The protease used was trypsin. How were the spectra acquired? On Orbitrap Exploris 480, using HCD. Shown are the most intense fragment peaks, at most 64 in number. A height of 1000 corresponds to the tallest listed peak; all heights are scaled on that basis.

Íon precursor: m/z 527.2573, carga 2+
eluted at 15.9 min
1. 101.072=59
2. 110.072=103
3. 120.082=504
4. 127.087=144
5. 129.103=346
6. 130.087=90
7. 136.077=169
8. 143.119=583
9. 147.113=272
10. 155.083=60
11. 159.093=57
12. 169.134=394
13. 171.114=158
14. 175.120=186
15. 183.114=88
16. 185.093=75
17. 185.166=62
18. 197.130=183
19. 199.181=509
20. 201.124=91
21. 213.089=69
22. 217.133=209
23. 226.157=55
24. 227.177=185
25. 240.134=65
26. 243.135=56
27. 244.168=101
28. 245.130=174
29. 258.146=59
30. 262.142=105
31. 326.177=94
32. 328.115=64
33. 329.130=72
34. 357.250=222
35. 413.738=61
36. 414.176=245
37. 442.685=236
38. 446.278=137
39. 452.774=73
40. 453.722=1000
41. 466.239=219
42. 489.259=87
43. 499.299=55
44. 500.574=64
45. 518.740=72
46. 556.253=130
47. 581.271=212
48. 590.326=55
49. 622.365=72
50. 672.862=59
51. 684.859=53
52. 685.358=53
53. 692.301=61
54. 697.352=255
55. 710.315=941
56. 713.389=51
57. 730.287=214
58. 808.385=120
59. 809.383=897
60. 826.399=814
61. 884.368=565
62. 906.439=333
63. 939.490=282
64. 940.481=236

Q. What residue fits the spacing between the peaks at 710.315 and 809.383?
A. Observed 99.068, residue mass 99.068, matched to valine (V).

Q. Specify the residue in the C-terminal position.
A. Arginine, i.e. R.

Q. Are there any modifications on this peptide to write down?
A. No.

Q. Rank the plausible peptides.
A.
- FPVEDYQR, probability 99%

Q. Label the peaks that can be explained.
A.
101.072: immonium Q
120.082: immonium F
136.077: immonium Y
175.120: y1
217.133: a2
245.130: b2
453.722: y7++
466.239: y3
518.740: precursor-NH3++
581.271: y4
692.301: y5-H2O
710.315: y5
809.383: y6
906.439: y7

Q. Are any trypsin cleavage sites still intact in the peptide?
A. No site was missed.

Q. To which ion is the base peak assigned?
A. The peak at m/z 453.722 is y7++: the last 7 residues (PVEDYQR), charge 2+.